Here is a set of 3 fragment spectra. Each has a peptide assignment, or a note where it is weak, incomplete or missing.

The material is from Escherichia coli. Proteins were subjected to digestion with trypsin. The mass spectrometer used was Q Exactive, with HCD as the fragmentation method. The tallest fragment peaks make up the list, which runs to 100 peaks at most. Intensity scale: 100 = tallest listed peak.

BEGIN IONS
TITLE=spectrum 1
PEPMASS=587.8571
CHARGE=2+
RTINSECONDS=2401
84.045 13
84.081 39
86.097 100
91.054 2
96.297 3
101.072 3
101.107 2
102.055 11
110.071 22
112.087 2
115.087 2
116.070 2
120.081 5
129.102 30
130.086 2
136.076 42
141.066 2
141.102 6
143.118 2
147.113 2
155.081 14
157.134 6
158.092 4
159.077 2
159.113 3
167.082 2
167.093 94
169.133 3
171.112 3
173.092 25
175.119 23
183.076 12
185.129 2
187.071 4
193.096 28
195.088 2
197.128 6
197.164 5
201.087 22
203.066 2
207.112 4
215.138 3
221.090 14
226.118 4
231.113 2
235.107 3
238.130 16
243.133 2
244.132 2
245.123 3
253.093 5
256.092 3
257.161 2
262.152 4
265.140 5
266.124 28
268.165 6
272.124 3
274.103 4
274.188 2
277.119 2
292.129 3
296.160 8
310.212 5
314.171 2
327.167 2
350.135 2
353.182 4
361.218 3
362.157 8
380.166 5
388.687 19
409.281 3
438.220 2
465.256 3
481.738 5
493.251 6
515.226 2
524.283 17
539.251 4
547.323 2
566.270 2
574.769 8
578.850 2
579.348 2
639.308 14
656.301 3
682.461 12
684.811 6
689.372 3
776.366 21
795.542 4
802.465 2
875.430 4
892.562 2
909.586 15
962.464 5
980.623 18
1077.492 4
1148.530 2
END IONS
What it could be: {"H(+57.02)ANLPVLVVR": "75%", "(+57.02)-HANLPVLVVR": "15%"}
Localization is not certain.
Peak assignments, assuming the first:
86.097	L/I immonium
167.093	a1
266.124	b2
175.119	y1
110.071	H immonium
980.623	y9
238.130	a2
909.586	y8
682.461	y6
362.157	b3-18
197.128	int PV
493.251	b4
380.166	b3
310.212	int LPV
158.092	y1-17
795.542	y7
169.133	int PV-28
409.281	int PVLV
689.372	b6
465.256	a4
579.348	p-17^2
578.850	p-18^2
112.087	R-17 immonium
257.161	y2-17
892.562	y8-17
274.188	y2

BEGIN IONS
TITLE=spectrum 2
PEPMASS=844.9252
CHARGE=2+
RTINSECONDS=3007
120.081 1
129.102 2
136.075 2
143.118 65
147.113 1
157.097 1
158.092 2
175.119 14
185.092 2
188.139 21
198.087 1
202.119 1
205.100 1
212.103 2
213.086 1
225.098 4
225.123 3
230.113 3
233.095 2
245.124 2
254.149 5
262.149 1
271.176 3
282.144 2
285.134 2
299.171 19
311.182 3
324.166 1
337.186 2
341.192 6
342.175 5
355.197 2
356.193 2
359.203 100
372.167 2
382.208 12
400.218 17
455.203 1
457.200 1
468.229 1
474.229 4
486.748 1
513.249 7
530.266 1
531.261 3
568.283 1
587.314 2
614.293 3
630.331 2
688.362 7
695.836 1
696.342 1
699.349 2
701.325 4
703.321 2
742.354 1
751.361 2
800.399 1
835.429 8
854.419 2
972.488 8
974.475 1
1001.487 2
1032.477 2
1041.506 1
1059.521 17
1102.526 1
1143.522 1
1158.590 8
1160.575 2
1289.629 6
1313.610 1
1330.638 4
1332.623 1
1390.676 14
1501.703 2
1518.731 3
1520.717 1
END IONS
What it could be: {"(+57.02)-LQTMVSHFTIDPSR": "85%", "other": "15%"}
Peak assignments:
359.203	y3
143.118	a1
299.171	b2
400.218	b3
1059.521	y9
1390.676	y12
175.119	y1
382.208	b3-18
835.429	y7
1158.590	y10
972.488	y8
513.249	b4-18
688.362	y6
1289.629	y11
341.192	y3-18
342.175	y3-17
1330.638	b11
474.229	y4
225.098	int SH
531.261	b4
230.113	int QT
1518.731	y13
271.176	a2
751.361	y13-17^2
285.134	int HF
630.331	b5
212.103	int QT-18
158.092	y1-17
372.167	int SHF
185.092	int PS
1001.487	b8
699.349	b6-18
282.144	b2-17
1501.703	y13-17
233.095	int TM
854.419	b7
245.124	y2-17
587.314	y5
324.166	int VSH
213.086	int DP
455.203	int MVSH
202.119	int QT-28
530.266	y9^2
1041.506	y9-18
457.200	y4-17
262.149	y2
696.342	y12^2 isotope
1102.526	b9
120.081	F immonium
695.836	y12^2
157.097	int PS-28
486.748	y8^2
1313.610	b11-17
205.100	int TM-28

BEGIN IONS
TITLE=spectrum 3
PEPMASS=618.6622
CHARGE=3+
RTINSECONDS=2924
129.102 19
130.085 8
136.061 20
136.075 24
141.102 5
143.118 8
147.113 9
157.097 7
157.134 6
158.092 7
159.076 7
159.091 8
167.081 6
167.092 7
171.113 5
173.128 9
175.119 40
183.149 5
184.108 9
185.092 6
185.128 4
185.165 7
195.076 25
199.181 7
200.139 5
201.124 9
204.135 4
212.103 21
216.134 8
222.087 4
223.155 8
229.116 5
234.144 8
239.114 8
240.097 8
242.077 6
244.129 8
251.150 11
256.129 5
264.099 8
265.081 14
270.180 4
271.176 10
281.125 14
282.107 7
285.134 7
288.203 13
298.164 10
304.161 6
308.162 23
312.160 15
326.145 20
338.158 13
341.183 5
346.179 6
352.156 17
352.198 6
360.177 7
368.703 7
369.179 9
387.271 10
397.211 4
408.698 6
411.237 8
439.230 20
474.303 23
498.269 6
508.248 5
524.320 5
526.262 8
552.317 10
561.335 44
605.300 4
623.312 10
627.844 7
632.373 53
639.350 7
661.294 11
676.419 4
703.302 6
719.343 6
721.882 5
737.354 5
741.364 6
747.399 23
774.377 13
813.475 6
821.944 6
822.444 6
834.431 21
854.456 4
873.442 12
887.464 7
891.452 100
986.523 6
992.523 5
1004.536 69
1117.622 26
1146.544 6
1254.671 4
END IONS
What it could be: {"NPSISTHLLGSN(+0.98)ASSVIR": "99%"}
Peak assignments:
891.452	y9
1004.536	y10
632.373	y6
561.335	y5
175.119	y1
1117.622	y11
195.076	b2-17
474.303	y4
747.399	y7
834.431	y8
212.103	b2
439.230	int ISTH
326.145	int STH
281.125	b3-18
288.203	y2
873.442	y9-18
251.150	int HL
387.271	y3
623.312	int PSISTH
271.176	y2-17
184.108	a2
173.128	int SI-28
201.124	int SI
369.179	b7^2
223.155	int HL-28
239.114	int TH
143.118	int LG-28
627.844	y12^2
157.097	int PS-28
360.177	b7-18^2
158.092	y1-17
282.107	b3-17
159.076	int AS
185.092	int PS
822.444	y16^2 isotope
986.523	y10-18
821.944	y16^2
352.198	int THL
719.343	b7-18
167.081	int PS-18
171.113	int LG
737.354	b7
721.882	y14^2
1254.671	y12